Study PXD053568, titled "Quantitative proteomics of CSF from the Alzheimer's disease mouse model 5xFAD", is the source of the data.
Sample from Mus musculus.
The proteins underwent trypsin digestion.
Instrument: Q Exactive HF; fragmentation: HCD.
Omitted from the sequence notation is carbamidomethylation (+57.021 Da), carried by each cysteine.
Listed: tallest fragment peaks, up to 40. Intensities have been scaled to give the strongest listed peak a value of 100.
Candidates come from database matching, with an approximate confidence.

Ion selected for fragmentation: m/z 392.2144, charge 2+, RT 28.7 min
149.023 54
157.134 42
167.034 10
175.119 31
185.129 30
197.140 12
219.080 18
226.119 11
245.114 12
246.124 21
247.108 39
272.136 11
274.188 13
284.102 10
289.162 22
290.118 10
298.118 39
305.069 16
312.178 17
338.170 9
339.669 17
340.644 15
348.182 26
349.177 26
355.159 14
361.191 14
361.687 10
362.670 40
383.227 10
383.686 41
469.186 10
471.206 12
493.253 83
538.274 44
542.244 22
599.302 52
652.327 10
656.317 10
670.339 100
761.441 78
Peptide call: unidentified
Neutral mass: 782.414 Da